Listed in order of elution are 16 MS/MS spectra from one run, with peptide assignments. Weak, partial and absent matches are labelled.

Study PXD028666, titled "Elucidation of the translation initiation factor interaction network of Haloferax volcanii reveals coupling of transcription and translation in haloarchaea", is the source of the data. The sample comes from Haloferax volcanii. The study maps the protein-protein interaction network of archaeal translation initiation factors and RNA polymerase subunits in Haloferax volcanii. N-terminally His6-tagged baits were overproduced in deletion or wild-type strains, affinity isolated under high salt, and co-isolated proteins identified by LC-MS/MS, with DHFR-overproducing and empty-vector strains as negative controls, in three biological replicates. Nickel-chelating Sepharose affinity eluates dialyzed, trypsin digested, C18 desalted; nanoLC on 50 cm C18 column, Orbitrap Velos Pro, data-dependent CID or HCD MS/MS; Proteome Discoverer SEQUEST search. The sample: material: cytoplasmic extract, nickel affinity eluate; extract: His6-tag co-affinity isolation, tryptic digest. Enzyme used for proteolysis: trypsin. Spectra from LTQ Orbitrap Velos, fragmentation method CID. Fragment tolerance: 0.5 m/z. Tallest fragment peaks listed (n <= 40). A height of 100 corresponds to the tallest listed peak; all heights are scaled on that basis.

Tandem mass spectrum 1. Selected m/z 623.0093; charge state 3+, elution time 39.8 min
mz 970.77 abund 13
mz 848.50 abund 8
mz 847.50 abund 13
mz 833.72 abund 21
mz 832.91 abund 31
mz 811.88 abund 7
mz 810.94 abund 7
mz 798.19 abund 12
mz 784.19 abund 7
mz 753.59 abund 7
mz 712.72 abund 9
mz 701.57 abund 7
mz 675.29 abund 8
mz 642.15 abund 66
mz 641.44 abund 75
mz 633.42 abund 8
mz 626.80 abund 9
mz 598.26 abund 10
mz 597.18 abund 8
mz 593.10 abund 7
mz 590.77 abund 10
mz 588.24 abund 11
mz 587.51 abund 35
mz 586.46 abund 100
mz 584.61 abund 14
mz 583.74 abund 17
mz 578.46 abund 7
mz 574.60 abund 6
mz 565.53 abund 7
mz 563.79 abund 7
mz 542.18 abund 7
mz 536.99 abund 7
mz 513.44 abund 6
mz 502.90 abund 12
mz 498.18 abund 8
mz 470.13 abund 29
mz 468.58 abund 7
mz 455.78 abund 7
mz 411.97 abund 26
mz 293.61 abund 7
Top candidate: SVTGDRPVVVRDPGGTVR - tentative
Neutral mass: 1866.006 Da
Identified fragments: {"y6(2+)": 293.61, "b11(2+)": 583.74, "y6": 586.46, "y6 iso1": 587.51, "a6 or y17-H2O(3+)": 588.24, "b6-H2O": 598.26, "y12(2+)": 626.80, "b12(2+)": 641.44}

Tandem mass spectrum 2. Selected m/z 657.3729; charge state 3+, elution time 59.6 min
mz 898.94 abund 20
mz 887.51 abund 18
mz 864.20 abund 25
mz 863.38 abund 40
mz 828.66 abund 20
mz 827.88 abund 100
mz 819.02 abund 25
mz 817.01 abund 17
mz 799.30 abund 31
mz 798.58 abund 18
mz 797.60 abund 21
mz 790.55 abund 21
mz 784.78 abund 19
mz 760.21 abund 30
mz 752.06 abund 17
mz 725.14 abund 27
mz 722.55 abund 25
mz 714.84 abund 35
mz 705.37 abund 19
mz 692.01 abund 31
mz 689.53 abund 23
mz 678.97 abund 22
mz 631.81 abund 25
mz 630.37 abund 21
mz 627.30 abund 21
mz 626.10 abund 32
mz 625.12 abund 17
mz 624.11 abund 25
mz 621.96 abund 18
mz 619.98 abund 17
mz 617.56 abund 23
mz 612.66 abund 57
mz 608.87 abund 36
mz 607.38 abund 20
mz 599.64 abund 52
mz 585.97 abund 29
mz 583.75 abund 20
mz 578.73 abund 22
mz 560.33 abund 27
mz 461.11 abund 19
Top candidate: SSAAGIERPLVVTESVARK - firm
Modified residues: none | Neutral mass: 1969.097 Da
Identified fragments: {"y5": 560.33, "y17(3+) or y11(2+)": 599.64, "b18(3+)": 608.87, "y6": 689.53, "y7": 790.55, "y14(2+) or b16(2+)": 799.30, "y15(2+)": 827.88, "y16(2+)": 863.38, "y17(2+)": 898.94}

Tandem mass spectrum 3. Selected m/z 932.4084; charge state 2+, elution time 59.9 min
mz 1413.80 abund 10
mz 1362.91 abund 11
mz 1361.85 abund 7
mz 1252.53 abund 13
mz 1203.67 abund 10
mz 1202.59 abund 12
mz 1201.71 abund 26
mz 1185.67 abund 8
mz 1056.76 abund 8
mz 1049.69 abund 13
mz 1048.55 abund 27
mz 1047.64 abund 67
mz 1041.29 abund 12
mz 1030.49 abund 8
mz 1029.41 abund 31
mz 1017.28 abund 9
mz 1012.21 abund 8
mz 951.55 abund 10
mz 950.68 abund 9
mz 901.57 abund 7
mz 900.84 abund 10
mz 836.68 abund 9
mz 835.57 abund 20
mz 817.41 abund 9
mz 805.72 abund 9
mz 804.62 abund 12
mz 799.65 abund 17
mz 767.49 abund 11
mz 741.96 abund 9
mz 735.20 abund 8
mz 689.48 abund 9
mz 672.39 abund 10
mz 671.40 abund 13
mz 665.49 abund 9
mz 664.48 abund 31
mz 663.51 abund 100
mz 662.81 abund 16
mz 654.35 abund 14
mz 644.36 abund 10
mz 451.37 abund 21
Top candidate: NTDGDWKPN[+0.9840]GDPDYLR - firm
Modified residues: deamidation on N9 | Neutral mass: 1862.802 Da
Identified fragments: {"y3": 451.37, "y5": 663.51, "y5 iso1": 664.48, "b6-H2O": 671.40, "b6": 689.48, "y13(2+)": 767.49, "b7": 817.41, "y7": 835.57, "y7 iso1": 836.68, "y8": 950.68, "b9": 1029.41, "b9 iso1": 1030.49, "y9": 1047.64, "y9 iso1": 1048.55, "b11": 1201.71, "b11 iso1": 1202.59, "y11": 1361.85, "b13": 1413.80}

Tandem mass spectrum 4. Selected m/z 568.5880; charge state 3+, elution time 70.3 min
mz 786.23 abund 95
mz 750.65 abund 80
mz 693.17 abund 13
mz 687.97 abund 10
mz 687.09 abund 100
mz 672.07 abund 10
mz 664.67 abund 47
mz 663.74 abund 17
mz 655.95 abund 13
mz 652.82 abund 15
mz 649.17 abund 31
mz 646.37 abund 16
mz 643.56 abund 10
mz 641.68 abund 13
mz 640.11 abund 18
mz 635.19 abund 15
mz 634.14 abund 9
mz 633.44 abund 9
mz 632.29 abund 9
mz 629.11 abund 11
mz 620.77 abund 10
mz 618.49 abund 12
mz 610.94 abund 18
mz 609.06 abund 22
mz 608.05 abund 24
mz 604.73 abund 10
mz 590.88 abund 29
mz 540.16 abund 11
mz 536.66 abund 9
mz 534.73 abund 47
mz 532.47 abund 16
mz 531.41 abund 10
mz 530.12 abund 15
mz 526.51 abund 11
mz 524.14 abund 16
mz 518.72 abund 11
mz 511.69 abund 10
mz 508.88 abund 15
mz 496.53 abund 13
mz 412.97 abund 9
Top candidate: RHAEAELEDYLGDAD - speculative
Neutral mass: 1702.742 Da
Identified fragments: {"b9(2+)": 526.51, "b10(2+)": 608.05, "b11(2+)": 664.67, "b12(2+)": 693.17, "b13(2+)": 750.65, "b14(2+)": 786.23}

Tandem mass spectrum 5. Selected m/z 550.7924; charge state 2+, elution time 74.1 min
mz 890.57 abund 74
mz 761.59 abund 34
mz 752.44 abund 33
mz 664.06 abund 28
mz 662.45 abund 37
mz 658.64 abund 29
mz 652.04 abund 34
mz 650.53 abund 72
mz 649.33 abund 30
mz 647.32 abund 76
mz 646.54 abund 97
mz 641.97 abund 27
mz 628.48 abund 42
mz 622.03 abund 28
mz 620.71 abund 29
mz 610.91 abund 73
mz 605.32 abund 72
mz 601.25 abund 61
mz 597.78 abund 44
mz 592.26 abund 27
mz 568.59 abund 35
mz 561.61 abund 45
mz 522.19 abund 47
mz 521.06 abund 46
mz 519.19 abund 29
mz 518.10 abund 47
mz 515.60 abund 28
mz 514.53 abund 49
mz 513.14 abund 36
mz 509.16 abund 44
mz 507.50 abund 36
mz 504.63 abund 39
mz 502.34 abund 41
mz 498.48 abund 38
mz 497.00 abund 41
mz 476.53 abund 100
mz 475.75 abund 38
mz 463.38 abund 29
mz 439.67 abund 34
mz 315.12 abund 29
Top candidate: PIEVEGLGMR - good
Modified residues: none | Neutral mass: 1099.570 Da
Identified fragments: {"y4": 476.53, "b5": 568.59, "y6": 662.45, "y7": 761.59, "y8": 890.57}

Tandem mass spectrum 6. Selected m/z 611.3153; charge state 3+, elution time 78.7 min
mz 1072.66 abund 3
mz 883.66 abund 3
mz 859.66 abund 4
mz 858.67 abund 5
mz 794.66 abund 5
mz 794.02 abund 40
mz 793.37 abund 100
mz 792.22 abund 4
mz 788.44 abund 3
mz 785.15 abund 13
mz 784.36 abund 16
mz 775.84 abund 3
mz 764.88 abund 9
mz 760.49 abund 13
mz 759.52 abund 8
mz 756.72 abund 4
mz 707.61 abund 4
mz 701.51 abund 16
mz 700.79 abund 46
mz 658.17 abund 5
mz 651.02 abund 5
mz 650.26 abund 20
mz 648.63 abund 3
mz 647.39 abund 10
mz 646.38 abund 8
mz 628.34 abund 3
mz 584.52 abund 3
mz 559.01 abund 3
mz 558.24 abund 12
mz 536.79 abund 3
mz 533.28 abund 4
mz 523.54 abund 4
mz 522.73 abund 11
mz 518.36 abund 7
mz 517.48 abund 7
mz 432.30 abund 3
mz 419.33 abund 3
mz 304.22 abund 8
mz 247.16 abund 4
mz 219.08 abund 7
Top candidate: DMGQTIAAGKVLEVN[+0.9840]ER - firm
Modified residues: deamidation on N15 | Neutral mass: 1830.924 Da
Identified fragments: {"a2": 219.08, "b2": 247.16, "y2 or b3": 304.22, "y3": 419.33, "b4": 432.30, "y9(2+)": 522.73, "b5": 533.28, "b11(2+)": 536.79, "y10(2+)": 558.24, "b12-H2O(2+)": 584.52, "b6-H2O": 628.34, "b6": 646.38, "y5": 647.39, "y12(2+)": 650.26, "b13(2+)": 658.17, "y13(2+)": 700.79, "b14(2+)": 707.61, "y6": 760.49, "b15(2+) or y14(2+)": 764.88, "b8": 788.44, "y15(2+)": 793.37, "b11": 1072.66}

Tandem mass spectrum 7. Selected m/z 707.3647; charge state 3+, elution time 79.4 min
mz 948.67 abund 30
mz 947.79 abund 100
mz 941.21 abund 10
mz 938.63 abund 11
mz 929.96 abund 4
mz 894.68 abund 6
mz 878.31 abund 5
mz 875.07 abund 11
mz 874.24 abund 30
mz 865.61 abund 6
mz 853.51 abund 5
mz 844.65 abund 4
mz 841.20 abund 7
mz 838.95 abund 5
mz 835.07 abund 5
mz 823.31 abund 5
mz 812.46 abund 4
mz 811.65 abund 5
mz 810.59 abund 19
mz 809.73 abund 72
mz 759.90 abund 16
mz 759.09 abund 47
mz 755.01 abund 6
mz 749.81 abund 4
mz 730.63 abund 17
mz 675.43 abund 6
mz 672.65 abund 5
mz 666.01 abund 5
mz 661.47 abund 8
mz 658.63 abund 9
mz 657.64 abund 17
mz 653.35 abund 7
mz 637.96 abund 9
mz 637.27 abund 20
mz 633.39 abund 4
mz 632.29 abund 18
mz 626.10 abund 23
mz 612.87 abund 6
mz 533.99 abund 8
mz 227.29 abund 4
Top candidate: LLFETGSVPEHVIEQHRE - good
Modified residues: none | Neutral mass: 2119.072 Da
Identified fragments: {"b2": 227.29, "y16(3+)": 632.29, "y10(2+)": 637.27, "b6": 661.47, "y12(2+)": 730.63, "y13(2+)": 759.09, "y14(2+)": 809.73, "y15(2+)": 874.24, "y16-H2O(2+)": 938.63, "y16(2+)": 947.79}

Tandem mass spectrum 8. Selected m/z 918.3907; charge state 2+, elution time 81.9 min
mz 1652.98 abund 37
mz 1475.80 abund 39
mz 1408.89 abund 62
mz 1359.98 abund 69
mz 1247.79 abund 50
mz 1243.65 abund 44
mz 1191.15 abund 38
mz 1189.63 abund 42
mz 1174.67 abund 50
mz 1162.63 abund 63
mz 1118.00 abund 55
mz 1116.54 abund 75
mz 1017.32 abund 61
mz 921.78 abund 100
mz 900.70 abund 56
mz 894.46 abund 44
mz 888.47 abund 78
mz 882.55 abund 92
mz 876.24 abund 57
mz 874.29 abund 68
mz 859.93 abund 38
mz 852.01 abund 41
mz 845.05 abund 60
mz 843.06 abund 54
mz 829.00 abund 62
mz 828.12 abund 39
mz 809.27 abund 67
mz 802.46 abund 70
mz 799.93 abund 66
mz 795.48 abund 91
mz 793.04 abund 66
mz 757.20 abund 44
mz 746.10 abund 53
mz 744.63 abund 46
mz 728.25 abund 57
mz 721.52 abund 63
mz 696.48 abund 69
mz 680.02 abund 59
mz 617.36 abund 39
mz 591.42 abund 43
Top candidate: VVNDYANSHDMLDDLD - tentative
Neutral mass: 1834.767 Da
Identified fragments: {"b5": 591.42, "y6": 721.52, "y10": 1174.67, "b12": 1359.98, "y12": 1408.89}

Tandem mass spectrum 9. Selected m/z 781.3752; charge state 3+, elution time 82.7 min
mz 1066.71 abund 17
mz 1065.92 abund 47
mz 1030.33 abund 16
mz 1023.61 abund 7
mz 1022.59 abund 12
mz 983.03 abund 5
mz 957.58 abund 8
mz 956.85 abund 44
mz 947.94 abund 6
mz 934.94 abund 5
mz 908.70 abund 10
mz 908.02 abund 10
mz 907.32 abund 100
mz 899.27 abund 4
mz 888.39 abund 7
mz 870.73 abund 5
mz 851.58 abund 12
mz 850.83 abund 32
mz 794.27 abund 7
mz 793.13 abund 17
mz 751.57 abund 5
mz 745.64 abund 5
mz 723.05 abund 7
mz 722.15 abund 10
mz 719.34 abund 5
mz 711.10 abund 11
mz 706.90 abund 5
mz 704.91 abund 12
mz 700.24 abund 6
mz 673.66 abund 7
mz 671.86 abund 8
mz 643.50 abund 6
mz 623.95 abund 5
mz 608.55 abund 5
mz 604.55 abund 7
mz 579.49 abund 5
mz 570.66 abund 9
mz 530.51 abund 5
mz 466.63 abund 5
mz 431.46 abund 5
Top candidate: LVAM[+15.9949]VLDAATRYN[+0.9840]GMDETAQR - tentative or LVAM[+15.9949]VLDAATRYNGMDETAQ[+0.9840]R - speculative
The doubt is over which residue is modified.
Neutral mass: 2341.104 Da
Identified fragments for the first candidate: {"b4": 431.46, "b5": 530.51, "b11-H2O(2+)": 570.66, "b11(2+)": 579.49, "y5": 604.55, "b6": 643.50, "y19-H2O(3+)": 704.91, "y19(3+)": 711.10, "y6": 719.34, "y12(2+)": 722.15, "y14(2+)": 793.13, "y15(2+)": 850.83, "y16(2+) or y8": 907.32, "y17(2+)": 956.85, "y9": 1022.59, "y9 iso1": 1023.61, "y18(2+)": 1030.33, "y19(2+)": 1065.92}

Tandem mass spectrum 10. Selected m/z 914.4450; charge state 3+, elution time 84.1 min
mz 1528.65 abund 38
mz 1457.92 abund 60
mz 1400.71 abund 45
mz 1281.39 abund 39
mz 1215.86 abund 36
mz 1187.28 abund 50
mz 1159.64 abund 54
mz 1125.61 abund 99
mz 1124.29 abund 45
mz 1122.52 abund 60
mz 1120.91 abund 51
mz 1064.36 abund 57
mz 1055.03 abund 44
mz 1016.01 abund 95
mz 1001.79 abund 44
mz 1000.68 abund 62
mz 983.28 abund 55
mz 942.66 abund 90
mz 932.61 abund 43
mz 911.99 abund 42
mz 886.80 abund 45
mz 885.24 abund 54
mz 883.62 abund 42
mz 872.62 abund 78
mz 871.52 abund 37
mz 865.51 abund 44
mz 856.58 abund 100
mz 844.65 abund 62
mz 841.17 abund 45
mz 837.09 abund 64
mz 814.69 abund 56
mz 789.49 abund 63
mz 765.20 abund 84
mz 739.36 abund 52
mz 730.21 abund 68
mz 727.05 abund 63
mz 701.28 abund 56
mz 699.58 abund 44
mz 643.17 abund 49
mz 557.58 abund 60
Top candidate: YM[+15.9949]KDEMAIDVAGPGSGTVLEVKEER isolated at M+1 - tentative or YMKDEM[+15.9949]AIDVAGPGSGTVLEVKEER isolated at M+1 - speculative
The doubt is over which residue is modified.
Neutral mass: 2740.313 Da (M+1 peak)
Identified fragments for the first candidate: {"b9(2+)": 557.58, "y13(2+)": 701.28, "y15(2+)": 765.20, "y6": 789.49, "y16(2+)": 814.69, "b7": 885.24, "y10": 1159.64, "y23(2+)": 1215.86, "y13": 1400.71, "y14": 1457.92}

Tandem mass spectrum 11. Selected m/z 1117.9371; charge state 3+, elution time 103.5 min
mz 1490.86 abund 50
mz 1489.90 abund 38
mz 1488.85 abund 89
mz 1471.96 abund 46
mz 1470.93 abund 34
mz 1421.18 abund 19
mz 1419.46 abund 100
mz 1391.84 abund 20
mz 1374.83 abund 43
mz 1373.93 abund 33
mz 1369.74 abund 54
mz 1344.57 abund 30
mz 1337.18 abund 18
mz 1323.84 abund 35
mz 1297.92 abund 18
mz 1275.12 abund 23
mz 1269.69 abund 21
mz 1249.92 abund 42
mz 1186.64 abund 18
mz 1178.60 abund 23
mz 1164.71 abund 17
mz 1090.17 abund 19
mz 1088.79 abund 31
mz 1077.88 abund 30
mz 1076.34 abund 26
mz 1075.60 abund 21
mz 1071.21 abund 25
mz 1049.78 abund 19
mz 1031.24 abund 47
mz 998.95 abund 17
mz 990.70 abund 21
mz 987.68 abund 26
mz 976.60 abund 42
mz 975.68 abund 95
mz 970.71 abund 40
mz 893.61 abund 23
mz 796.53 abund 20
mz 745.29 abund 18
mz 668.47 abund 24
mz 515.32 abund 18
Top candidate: SGDAAIVTVRPQKPLSIEPSSEIPELGSFAVR isolated at M+1 - tentative or SGDAAIVTVRPQ[+0.9840]KPLSIEPSSEIPELGSFAVR - speculative
The extra dalton could be deamidation or an isotope peak.
Neutral mass: 3350.789 Da (M+1 peak)
Identified fragments for the first candidate: {"b6": 515.32, "y14(2+)": 745.29, "b9-H2O": 796.53, "b10": 970.71, "y9": 975.68, "y9 iso1": 976.60, "b11-H2O": 1049.78, "y10": 1088.79, "b13": 1323.84, "y25(2+)": 1369.74, "y13-NH3": 1374.83, "y13": 1391.84, "y14-H2O": 1470.93, "y14": 1488.85, "y14 iso1": 1489.90}

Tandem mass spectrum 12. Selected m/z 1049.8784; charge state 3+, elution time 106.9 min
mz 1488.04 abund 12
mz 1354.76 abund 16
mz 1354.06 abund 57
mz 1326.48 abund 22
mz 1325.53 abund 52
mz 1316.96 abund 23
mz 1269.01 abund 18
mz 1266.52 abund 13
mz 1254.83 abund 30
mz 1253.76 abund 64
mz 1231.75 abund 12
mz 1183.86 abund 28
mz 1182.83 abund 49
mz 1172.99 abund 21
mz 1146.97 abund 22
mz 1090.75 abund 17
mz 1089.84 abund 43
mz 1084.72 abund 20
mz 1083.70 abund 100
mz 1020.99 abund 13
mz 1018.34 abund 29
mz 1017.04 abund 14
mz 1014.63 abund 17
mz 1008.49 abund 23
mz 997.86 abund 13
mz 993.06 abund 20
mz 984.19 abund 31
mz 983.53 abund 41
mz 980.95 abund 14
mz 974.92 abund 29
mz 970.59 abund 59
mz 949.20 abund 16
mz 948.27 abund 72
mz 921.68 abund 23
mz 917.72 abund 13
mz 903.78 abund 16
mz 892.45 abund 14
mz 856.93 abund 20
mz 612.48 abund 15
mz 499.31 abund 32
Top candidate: AKALDSHVVN[+0.9840]GDSTVATNLAVLNDELGPVAR - fair or AKALDSHVVNGDSTVATN[+0.9840]LAVLNDELGPVAR - speculative
The doubt is over which residue is modified.
Neutral mass: 3146.613 Da
Identified fragments for the first candidate: {"y5 or b5": 499.31, "y6": 612.48, "b9": 921.68, "b19(2+)": 948.27, "y9": 970.59, "b20(2+)": 983.53, "y10": 1083.70, "y10 iso1": 1084.72, "b22(2+)": 1089.84, "b23(2+)": 1146.97, "y11": 1182.83, "y11 iso1": 1183.86, "y12": 1253.76, "y12 iso1": 1254.83, "b25(2+)": 1269.01, "y26(2+) or b26(2+)": 1325.53, "b27(2+)": 1354.06}

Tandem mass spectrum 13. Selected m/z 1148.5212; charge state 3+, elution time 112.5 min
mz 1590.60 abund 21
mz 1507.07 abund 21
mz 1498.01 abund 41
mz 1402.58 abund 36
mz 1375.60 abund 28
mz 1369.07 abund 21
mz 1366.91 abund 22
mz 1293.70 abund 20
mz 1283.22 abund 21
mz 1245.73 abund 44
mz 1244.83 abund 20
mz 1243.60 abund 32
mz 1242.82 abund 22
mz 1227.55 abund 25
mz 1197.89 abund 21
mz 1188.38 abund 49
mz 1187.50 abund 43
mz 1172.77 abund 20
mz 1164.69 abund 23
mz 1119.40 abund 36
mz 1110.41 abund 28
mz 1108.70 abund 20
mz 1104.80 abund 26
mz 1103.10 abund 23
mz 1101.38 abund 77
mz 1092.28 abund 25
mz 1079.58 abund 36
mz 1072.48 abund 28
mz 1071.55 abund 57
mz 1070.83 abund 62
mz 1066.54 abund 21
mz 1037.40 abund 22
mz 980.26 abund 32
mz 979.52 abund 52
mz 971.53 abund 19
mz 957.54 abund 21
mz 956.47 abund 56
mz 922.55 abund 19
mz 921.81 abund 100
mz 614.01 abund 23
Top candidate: VFWADAEDDGDEDDSSAAGIERPLVVTESVAR plus a sodium ion in place of a proton (+21.982 Da), site not determined - tentative
Neutral mass: 3442.542 Da
Identified fragments: {"y11(2+)": 614.01, "y18(2+)": 921.81, "b8": 956.47, "b8 iso1": 957.54, "y19(2+) or b19-H2O(2+)": 979.52, "y10": 1070.83, "b9": 1071.55, "b9 iso1": 1072.48, "y21-H2O(2+)": 1092.28, "y21(2+)": 1101.38, "y23(2+) or b22(2+)": 1187.50, "b11": 1243.60, "y26(2+)": 1366.91, "y27(2+)": 1402.58, "b28(2+)": 1507.07}

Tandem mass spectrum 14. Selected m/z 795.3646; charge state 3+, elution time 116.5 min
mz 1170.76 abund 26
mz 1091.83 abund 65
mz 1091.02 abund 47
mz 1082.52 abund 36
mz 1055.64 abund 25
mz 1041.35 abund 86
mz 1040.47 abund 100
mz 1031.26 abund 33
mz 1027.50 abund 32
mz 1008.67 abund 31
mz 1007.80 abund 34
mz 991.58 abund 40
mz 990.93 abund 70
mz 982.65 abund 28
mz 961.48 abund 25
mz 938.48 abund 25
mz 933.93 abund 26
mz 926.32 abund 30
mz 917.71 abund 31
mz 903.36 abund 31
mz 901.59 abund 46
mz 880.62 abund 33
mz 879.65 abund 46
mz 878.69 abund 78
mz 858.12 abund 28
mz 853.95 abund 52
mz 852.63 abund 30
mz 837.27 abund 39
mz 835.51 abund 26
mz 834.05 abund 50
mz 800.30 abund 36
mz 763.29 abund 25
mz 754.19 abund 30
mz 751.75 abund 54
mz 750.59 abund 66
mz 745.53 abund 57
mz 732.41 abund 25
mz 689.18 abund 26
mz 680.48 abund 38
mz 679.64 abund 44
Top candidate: AM[+15.9949]REN[+0.9840]DFWFYEGAAQFVTGK - speculative or AM[+15.9949]RENDFWFYEGAAQFVTGK isolated at M+1 - speculative or AM[+15.9949]RENDFWFYEGAAQ[+0.9840]FVTGK - speculative or AMRENDFW[+15.9949]FYEGAAQ[+0.9840]FVTGK - speculative
Neutral mass: 2383.072 Da
Identified fragments for the first candidate: {"y6": 679.64, "y7": 750.59, "b11(2+)": 754.19, "y9": 878.69, "y9 iso1": 879.65, "b15(2+)": 917.71, "y10": 1007.80, "b18(2+)": 1091.02, "y11": 1170.76}

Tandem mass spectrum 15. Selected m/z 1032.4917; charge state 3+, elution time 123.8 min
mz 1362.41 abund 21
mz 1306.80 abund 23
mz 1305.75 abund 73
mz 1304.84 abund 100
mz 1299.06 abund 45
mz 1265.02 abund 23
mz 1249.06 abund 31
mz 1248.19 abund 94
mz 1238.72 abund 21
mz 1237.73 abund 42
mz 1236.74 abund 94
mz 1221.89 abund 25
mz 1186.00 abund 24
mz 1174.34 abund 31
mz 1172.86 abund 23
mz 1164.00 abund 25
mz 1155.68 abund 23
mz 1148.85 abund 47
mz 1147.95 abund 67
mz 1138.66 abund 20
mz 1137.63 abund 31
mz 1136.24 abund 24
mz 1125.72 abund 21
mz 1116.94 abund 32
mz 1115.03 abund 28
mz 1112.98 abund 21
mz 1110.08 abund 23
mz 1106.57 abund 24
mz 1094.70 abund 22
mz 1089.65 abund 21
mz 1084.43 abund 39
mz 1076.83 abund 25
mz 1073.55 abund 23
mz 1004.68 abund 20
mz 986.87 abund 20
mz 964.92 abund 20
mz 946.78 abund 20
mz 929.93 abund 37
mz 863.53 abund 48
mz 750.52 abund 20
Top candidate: MNNERFTDEVPDIVQ[+0.9840]SAANVIELHTNH isolated at M+1 - speculative or MNNERFTDEVPDIVQSAAN[+0.9840]VIELHTNH isolated at M+1 - speculative or MN[+0.9840]NERFTDEVPDIVQSAANVIELHTNH isolated at M+1 - speculative or MNN[+0.9840]ERFTDEVPDIVQSAANVIELHTNH isolated at M+1 - speculative
Neutral mass: 3094.453 Da (M+1 peak)
Identified fragments for the first candidate: {"y6": 750.52, "y7": 863.53, "y17(2+) or b16-H2O(2+)": 929.93, "y9": 1076.83, "b20(2+)": 1116.94, "b9": 1137.63, "b9 iso1": 1138.66, "y10": 1147.95, "y10 iso1": 1148.85, "b10": 1236.74}

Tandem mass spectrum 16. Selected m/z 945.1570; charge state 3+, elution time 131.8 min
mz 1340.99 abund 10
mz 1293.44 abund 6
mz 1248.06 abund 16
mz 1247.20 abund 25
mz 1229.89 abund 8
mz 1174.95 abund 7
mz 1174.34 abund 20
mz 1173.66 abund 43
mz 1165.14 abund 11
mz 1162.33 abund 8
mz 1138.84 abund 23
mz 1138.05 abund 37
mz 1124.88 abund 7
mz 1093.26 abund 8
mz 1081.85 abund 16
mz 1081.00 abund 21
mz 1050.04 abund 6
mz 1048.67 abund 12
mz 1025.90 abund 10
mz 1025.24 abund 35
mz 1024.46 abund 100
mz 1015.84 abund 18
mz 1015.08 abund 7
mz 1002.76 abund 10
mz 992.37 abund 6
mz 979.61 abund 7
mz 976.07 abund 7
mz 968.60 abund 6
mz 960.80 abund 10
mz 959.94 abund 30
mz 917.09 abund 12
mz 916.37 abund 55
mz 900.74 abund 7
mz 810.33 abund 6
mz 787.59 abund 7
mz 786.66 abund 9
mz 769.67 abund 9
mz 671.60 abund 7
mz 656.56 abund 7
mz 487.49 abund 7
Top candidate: AVGLFANIESPDFMPELISKADAQ[+0.9840]LR - tentative
Neutral mass: 2832.449 Da
Identified fragments: {"y12(2+)": 671.60, "b8-NH3": 769.67, "b8": 786.66, "b17(2+) or y16(2+)": 916.37, "y17(2+)": 959.94, "y9 or b10": 1002.76, "y18-H2O(2+)": 1015.84, "y18(2+)": 1024.46, "b20(2+)": 1081.00, "y20(2+)": 1138.05, "y21(2+) or b22(2+)": 1173.66, "y22(2+)": 1247.20}